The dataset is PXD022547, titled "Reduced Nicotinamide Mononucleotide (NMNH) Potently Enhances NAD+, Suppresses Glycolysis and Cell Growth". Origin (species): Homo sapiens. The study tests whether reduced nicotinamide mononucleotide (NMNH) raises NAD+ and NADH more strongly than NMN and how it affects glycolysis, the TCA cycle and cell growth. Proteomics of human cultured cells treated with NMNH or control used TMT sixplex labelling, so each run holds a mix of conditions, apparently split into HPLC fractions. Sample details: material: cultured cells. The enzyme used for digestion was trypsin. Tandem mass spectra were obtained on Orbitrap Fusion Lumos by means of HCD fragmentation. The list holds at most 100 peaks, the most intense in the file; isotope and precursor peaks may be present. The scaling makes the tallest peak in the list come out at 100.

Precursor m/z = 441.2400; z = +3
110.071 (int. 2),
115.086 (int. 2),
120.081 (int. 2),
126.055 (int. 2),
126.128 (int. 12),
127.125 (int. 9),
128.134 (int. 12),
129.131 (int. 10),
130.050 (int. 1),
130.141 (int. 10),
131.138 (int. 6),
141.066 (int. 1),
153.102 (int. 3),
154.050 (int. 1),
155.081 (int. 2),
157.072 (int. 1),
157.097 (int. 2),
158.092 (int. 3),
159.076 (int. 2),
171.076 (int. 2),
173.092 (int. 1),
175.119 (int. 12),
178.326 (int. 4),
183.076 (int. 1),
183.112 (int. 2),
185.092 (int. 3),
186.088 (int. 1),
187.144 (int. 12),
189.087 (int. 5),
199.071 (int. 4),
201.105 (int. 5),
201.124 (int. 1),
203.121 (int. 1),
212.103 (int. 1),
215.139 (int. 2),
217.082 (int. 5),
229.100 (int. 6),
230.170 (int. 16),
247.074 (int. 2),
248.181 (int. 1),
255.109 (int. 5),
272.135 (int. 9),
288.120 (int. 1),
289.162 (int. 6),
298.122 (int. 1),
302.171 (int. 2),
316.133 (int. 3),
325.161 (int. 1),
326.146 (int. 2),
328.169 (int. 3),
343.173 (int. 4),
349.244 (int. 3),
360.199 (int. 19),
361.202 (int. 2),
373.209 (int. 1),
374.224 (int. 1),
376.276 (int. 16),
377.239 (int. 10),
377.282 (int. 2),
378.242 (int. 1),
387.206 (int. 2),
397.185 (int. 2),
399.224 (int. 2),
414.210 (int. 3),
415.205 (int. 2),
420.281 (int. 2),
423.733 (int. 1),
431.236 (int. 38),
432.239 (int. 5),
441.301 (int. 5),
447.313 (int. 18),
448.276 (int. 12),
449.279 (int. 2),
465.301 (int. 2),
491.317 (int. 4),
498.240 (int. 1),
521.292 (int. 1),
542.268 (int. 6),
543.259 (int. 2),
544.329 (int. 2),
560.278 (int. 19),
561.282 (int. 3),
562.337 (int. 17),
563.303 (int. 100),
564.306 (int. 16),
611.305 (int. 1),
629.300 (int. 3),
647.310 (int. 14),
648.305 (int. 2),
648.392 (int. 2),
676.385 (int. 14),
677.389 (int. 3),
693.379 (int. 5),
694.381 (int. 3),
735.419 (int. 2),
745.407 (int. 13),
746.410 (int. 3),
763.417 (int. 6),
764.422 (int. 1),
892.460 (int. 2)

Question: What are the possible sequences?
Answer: TISPMVMDAK[TMT6plex] (confidence 0.99)

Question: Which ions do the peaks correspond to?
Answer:
126.128: reporter ion
127.125: reporter ion
128.134: reporter ion
129.131: reporter ion
130.141: reporter ion
131.138: reporter ion
187.144: a2
215.139: b2
230.170: cleaved tag
302.171: b3
376.276: y1
377.282: y1 iso1
399.224: b4
447.313: y2
544.329: y3-H2O
562.337: y3
693.379: y4
694.381: y4 iso1

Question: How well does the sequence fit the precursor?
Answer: Error -0.2 ppm vs. calculated m/z 441.2401.

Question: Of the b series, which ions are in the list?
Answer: b2, b3 and b4.